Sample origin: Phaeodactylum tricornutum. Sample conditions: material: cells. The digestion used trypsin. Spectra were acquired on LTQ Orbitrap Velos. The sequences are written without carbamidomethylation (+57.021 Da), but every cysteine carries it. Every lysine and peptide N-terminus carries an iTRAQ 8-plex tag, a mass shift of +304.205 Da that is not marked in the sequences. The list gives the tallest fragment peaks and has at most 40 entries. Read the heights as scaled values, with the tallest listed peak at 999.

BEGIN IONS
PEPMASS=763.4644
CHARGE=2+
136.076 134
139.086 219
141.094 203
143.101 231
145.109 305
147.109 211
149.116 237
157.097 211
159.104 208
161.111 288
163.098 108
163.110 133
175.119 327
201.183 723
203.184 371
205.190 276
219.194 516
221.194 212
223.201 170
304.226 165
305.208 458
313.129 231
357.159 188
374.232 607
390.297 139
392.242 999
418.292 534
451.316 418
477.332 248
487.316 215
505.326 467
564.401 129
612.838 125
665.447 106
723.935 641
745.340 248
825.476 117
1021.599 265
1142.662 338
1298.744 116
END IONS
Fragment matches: 451.316 = y(1) +K, 564.401 = y(2) +L, 665.447 = y(3) +T, 825.476 = y(4) +C, 1021.599 = y(6) +PV, 392.242 = b(1) +S, 505.326 = b(2) +I, 487.316 = b(2)-H2O, 477.332 = a(2), 357.159 = int PVC
Plausible peptides: {"SIPVCTLK": 0.99}
PTMs: only the fixed ones
Calculated monoisotopic mass: 1524.9159 Da
Error: -1.1 ppm
Explained intensity: 27%
Backbone bonds with an ion: 6 of 7
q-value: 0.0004
Protein match: E1 ubiquitin-activating enzyme (hUba1, B7G3Z1)
Residues: 610-617
Protein's organism: Phaeodactylum tricornutum
Precursor neutral mass: 1524.914 Da